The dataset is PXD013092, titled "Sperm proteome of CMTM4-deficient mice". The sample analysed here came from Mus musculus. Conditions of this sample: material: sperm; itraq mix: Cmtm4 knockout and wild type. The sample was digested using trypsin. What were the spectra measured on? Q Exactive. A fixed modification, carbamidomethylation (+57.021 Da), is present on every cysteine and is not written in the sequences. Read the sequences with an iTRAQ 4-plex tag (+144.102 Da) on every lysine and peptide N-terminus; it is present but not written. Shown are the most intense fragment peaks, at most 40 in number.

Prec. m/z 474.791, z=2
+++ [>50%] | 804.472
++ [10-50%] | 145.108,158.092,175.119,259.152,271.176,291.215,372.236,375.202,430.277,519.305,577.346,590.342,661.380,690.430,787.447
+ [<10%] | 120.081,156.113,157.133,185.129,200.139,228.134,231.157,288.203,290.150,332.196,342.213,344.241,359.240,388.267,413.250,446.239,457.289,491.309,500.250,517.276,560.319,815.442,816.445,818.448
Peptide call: NLFAALR [99%]
PTMs: only the fixed ones; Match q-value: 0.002; Protein match: Cilia- and flagella-associated protein 141 (Cfap141, Q9D9D9)
Peak labels: Imm-F 120.081 | whole tag 145.108 | AL-CO internal 157.133 | y1-NH3 158.092 | y1 175.119 | AL internal 185.129 | a1 231.157 | b1 259.152 | y2-NH3 271.176 | y2 288.203 | FAA internal 290.150 | LFA internal 332.196 | y3-NH3 342.213 | a2 344.241 | y3 359.240 | b2 372.236 | y4-NH3 413.250 | y4 430.277 | a3 491.309 | b3 519.305 | y5-NH3 560.319 | y5 577.346 | b4 590.342 | b5 661.380 | y6 690.430